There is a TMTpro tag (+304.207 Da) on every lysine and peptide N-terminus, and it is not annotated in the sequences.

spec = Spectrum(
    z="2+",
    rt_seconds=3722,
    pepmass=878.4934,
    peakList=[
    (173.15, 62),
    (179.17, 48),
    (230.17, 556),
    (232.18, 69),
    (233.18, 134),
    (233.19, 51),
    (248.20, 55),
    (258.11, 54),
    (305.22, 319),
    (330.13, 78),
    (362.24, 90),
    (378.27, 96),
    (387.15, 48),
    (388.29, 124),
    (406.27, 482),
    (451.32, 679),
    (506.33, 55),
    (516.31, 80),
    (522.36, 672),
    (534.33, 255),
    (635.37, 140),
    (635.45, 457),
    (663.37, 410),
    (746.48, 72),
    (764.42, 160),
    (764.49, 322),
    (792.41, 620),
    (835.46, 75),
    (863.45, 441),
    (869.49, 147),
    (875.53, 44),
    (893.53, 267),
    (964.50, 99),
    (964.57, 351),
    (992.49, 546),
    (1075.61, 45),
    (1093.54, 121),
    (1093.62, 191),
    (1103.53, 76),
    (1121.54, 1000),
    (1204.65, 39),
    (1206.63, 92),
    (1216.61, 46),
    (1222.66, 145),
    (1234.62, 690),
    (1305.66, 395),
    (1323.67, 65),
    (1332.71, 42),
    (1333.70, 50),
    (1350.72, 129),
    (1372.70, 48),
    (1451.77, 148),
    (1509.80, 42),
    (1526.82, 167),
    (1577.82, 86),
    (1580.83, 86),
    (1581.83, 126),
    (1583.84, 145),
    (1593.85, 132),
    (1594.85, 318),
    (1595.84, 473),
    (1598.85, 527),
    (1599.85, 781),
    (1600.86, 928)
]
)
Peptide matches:
- TQEEAEELAK (prob. 99%)
Elemental formula: C63[13C]14H128N14[15N]4O27
Calculated mass: 1754.9547 Da
Error: +10.0 ppm
Matched intensity: 66%
Cleavages seen: 9 of 9
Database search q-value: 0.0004
Species: Mus musculus
Observed mass: 1754.972 Da
Residues whose order the peaks leave open: none
Annotated peaks:
451.32	y1
522.36	y2
635.45	y3
764.49	y4
893.53	y5
964.57	y6
1093.62	y7
1222.66	y8
1350.72	y9
406.27	b1
534.33	b2
663.37	b3
792.41	b4
863.45	b5
992.49	b6
1121.54	b7
1234.62	b8
1305.66	b9
746.48	y4-H2O
875.53	y5-H2O
1075.61	y7-H2O
1204.65	y8-H2O
1332.71	y9-H2O
1333.70	y9-NH3
516.31	b2-H2O
1103.53	b7-H2O
1216.61	b8-H2O
378.27	a1
506.33	a2
635.37	a3
764.42	a4
835.46	a5
964.50	a6
1093.54	a7
1206.63	a8
869.49	prec-H2O(2+)
258.11	internal QE
330.13	internal EEA
387.15	internal QEE
305.22	cleaved tag

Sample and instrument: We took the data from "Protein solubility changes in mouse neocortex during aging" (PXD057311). The sample derives from Mus musculus. Digestion enzyme: trypsin. Instrument and fragmentation method: Orbitrap Exploris 480, HCD.